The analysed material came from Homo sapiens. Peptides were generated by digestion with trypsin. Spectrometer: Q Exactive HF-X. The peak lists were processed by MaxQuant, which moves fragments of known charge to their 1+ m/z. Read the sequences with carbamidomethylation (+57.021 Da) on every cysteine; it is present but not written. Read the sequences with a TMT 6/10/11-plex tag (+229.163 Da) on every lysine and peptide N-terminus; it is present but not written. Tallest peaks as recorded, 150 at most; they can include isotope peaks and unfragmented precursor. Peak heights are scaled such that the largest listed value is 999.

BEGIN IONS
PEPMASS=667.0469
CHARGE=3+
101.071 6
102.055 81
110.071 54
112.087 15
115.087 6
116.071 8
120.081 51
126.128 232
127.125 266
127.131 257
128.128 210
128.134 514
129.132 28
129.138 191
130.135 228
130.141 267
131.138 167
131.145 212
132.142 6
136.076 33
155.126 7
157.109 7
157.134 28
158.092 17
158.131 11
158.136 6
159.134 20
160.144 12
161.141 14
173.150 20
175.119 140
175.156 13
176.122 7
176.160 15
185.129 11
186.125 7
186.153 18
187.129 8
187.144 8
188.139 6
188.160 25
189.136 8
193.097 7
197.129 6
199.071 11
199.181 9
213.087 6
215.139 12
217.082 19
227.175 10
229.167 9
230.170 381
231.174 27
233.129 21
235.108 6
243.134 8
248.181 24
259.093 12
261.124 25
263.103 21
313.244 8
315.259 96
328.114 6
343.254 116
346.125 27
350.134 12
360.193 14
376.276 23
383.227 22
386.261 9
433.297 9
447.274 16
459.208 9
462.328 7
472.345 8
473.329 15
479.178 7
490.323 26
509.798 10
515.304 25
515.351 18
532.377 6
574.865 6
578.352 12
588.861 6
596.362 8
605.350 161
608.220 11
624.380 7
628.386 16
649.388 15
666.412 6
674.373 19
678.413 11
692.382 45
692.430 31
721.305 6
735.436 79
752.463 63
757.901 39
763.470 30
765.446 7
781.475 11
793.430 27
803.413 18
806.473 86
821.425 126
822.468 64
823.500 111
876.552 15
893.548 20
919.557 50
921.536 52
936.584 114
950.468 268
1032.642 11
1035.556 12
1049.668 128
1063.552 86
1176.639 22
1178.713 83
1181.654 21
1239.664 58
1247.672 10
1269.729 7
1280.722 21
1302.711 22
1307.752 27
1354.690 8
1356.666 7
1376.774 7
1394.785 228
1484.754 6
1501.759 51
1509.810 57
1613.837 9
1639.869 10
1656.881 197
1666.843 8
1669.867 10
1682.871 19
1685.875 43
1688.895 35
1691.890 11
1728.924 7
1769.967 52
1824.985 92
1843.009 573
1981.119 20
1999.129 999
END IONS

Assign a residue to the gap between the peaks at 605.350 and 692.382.
That is a gap of 87.032, so it matches serine (S) (residue mass 87.032).

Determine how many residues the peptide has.
It has 13 residues.

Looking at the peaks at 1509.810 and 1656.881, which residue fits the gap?
Difference 147.071, in line with phenylalanine (F) (residue mass 147.068).

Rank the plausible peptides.
IFDSEEILAGYKR
P(correct): 0.99

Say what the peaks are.
102.055 is imm(E) | 112.087 is imm(R-17) | 120.081 is imm(F) | 126.128 is tag reporter | 127.125 is tag reporter | 127.131 is tag reporter | 128.128 is tag reporter | 128.134 is tag reporter | 129.132 is tag reporter | 129.138 is tag reporter | 130.135 is tag reporter | 130.141 is tag reporter | 131.138 is tag reporter | 131.145 is tag reporter | 132.142 is tag reporter iso1 | 136.076 is imm(Y) | 157.109 is y1-18 | 157.134 is LA-28 internal | 158.092 is y1-17 | 158.136 is LA-28 internal iso1 | 175.119 is y1 | 176.122 is y1 iso1 | 185.129 is LA internal | 199.071 is SE-18 internal | 199.181 is IL-28 internal | 215.139 is EI-28 internal | 217.082 is SE internal | 227.175 is IL internal | 230.170 is intact tag | 231.174 is intact tag iso1 | 235.108 is FD-28 internal | 243.134 is EI internal | 259.093 is EE internal | 263.103 is FD internal | 315.259 is a1 | 328.114 is SEE-18 internal | 343.254 is b1 | 346.125 is SEE internal | 350.134 is FDS internal | 459.208 is SEEI internal | 462.328 is a2 | 479.178 is FDSE internal | 490.323 is b2 | 515.351 is y2-17 | 532.377 is y2 | 578.352 is GYK internal | 605.350 is b3 | 649.388 is AGYK internal | 674.373 is b4-18 | 678.413 is y3-17 | 692.382 is b4 | 735.436 is y4-17 | 752.463 is y4 | 793.430 is a5 | 803.413 is b5-18 | 806.473 is y5-17 | 821.425 is b5 | 823.500 is y5 | 919.557 is y6-17 | 936.584 is y6 | 950.468 is b6 | 1032.642 is y7-17 | 1035.556 is a7 | 1049.668 is y7 | 1063.552 is b7 | 1176.639 is b8 | 1178.713 is y8 | 1247.672 is b9 | 1307.752 is y9 | 1376.774 is y10-18 | 1394.785 is y10 | 1509.810 is y11 | 1656.881 is y12 | 1999.129 is precursor

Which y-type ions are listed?
y1, y2, y4, y5, y6, y7, y8, y9, y10, y11 and y12.

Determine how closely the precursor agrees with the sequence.
The mass error is -0.2 ppm, as the calculated m/z is 667.0470.